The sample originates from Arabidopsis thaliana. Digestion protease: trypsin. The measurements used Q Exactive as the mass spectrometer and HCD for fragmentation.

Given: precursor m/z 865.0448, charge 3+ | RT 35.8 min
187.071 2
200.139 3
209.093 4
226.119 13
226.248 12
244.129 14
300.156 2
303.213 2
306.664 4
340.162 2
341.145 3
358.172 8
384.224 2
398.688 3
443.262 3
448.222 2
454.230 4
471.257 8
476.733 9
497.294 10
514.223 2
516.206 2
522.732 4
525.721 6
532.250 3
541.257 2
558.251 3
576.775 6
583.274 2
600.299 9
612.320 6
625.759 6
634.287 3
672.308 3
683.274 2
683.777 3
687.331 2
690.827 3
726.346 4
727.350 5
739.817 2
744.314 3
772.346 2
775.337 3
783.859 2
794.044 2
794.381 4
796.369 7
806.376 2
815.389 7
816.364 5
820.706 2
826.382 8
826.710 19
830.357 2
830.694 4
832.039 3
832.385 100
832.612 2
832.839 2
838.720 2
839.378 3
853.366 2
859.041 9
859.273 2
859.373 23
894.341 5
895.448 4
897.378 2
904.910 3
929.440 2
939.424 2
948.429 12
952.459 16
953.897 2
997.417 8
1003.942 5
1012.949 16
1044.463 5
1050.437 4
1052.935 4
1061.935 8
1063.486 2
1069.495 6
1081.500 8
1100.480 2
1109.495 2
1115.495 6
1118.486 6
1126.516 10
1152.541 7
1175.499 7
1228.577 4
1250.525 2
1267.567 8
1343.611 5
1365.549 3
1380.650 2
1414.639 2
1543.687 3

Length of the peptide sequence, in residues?
Length: 23 residues.

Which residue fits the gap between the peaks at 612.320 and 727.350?
The difference is 115.030, which corresponds to aspartate (D), residue mass 115.027.

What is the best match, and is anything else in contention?
DKNIESNQDALDAEGVS[Phospho]DDGHKR (prob. 99%)

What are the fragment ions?
int DA 187.071, b2-H2O 226.119, b2 244.129, int DAL 300.156, y2 303.213, y5^2 306.664, b3-H2O 340.162, b3-NH3 341.145, b3 358.172, y7-H3PO4^2 398.688, a4 443.262, y8-H3PO4^2 448.222, b4-NH3 454.230, b4 471.257, y9-H3PO4^2 476.733, y4 497.294, b9-NH3^2 514.223, b9^2 522.732, y9^2 525.721, y10-H3PO4^2 541.257, b10^2 558.251, y11-H3PO4^2 576.775, b5-NH3 583.274, b5 600.299, y5 612.320, y11^2 625.759, y12-H3PO4^2 634.287, b12^2 672.308, y12^2 683.274, y12^2 13C 683.777, b6 687.331, y13-H3PO4^2 690.827, y14-H3PO4^2 726.346, y6 727.350, y13^2 739.817, b14^2 772.346, y14^2 775.337, y15-H3PO4^2 783.859, y7-H3PO4 796.369, precursor-H3PO4^3 832.385, y15^2 832.839, precursor-H2O^3 859.041, precursor-NH3^3 859.373, y7 894.341, y8-H3PO4 895.448, y17-H3PO4^2 904.910, b8 929.440, y18-H3PO4^2 948.429, y9-H3PO4 952.459, y17^2 953.897, y18^2 997.417, y19-H3PO4^2 1012.949, b9 1044.463, y9 1050.437, y19-H2O^2 1052.935, y19^2 1061.935, y20-H3PO4^2 1069.495, y10-H3PO4 1081.500, b10 1115.495, y20^2 1118.486, y21-H3PO4^2 1126.516, y11-H3PO4 1152.541, y21^2 1175.499, b11 1228.577, y11 1250.525, y12-H3PO4 1267.567, b12 1343.611, y12 1365.549, y13-H3PO4 1380.650, b13 1414.639, b14 1543.687